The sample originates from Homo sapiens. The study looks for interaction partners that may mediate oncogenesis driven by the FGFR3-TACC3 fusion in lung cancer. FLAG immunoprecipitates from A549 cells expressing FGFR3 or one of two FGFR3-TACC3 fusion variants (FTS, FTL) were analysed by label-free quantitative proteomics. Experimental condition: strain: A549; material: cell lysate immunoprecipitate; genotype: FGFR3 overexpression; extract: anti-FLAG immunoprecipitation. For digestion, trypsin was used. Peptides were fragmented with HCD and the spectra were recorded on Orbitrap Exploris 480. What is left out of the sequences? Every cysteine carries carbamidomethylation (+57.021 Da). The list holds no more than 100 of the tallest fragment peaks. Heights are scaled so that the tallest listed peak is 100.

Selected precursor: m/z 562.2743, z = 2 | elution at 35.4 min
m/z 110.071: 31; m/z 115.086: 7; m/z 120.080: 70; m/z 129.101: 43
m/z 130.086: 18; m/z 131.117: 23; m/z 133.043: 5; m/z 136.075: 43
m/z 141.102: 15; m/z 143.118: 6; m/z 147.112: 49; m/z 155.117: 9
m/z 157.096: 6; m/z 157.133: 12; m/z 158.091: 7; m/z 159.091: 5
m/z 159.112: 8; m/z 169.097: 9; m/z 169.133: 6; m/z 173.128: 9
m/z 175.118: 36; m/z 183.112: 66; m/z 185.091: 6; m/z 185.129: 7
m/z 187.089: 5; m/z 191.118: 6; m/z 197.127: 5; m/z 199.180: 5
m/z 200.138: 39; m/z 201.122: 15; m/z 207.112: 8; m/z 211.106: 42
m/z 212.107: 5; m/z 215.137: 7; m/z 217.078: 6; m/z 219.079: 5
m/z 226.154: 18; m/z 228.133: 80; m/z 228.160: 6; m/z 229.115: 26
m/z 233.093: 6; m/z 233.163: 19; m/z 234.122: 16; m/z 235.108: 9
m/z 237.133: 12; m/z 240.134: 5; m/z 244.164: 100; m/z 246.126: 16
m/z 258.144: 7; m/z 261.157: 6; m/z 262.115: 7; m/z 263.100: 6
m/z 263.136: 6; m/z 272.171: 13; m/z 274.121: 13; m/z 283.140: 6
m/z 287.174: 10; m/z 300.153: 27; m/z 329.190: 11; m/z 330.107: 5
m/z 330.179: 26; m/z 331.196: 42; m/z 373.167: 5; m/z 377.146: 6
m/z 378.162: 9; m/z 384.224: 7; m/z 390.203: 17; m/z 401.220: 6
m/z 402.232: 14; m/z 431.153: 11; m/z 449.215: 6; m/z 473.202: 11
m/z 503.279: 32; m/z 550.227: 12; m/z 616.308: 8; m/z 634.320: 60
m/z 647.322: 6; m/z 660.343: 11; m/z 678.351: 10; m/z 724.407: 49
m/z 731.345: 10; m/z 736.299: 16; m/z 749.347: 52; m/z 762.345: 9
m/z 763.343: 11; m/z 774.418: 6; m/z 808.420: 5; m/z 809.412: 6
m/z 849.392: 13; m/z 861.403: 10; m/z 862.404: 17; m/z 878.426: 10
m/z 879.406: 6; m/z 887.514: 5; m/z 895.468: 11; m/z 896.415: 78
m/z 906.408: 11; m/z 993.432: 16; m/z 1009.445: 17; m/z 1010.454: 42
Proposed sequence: LNFDMTASPK
Estimated confidence: 99%
Formula: C49H78N12O16S | Theoretical neutral mass: 1122.5379 Da | Precursor error: -3.5 ppm | Explained intensity: 50% | Bond coverage: 9 of 9 | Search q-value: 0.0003 | Taxon: Homo sapiens
Matched peaks: {"147.11": "y1", "244.16": "y2", "331.20": "y3", "402.23": "y4", "503.28": "y5", "634.32": "y6", "749.35": "y7", "896.42": "y8", "1010.45": "y9", "228.13": "b2", "129.10": "y1-H2O", "130.09": "y1-NH3", "226.15": "y2-H2O", "384.22": "y4-H2O", "616.31": "y6-H2O", "993.43": "y9-NH3", "211.11": "b2-NH3", "473.20": "b4-NH3", "200.14": "a2", "157.10": "int(SP-CO)", "185.09": "int(SP)", "233.09": "int(MT)", "234.12": "int(NF-CO)", "235.11": "int(FD-CO)", "262.12": "int(NF)", "263.10": "int(FD)", "377.15": "int(NFD)", "120.08": "immonium F"}